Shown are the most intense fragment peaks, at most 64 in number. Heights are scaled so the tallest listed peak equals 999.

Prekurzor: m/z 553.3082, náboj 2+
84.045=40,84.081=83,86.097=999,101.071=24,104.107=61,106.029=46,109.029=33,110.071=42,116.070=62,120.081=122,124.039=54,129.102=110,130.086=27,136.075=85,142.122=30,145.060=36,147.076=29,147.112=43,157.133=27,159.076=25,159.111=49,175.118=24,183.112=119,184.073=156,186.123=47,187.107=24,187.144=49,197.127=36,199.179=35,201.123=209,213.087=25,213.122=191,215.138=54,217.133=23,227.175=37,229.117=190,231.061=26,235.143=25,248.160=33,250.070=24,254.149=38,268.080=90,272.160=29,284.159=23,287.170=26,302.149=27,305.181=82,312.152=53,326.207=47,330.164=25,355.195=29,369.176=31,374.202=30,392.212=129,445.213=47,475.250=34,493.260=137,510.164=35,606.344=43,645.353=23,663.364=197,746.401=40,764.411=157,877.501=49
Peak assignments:
| m/z | ion |
|---|---|
| 147.112 | y1 +K |
| 248.160 | y2 +T |
| 305.181 | y3 +G |
| 392.212 | y4 +S |
| 493.260 | y5 +T |
| 606.344 | y6 +L |
| 663.364 | y7 +G |
| 764.411 | y8 +T |
| 877.501 | y9 +L |
| 229.117 | b2 +LD |
| 129.102 | y1-H2O |
| 130.086 | y1-NH3 |
| 287.170 | y3-H2O |
| 374.202 | y4-H2O |
| 475.250 | y5-H2O |
| 645.353 | y7-H2O |
| 746.401 | y8-H2O |
| 201.123 | a2 |
| 145.060 | SG internal |
| 159.076 | TG internal |
| 187.144 | LT-CO internal |
| 197.127 | LT-H2O internal |
| 215.138 | LT internal |
| 254.149 | LTG-H2O internal |
| 272.160 | LTG internal |
| 312.152 | DLT-H2O internal |
| 330.164 | DLT internal |
| 84.081 | imm(K-NH3) |
| 86.097 | imm(L/I) |
Best candidate: LDLTGLTSGTK - confident, 99%
Error: -0.7 ppm | Cleavages seen: 9 of 10 | Order not fixed by the main ion series: L1-D2

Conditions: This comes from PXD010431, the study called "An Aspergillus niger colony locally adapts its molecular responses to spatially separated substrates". Sample: Aspergillus niger. Colony section proteins digested with trypsin; peptides analysed by LC-MS/MS on a Q Exactive. The sample: extract: tryptic peptides. The protease used was trypsin. Tandem mass spectra were obtained on Q Exactive.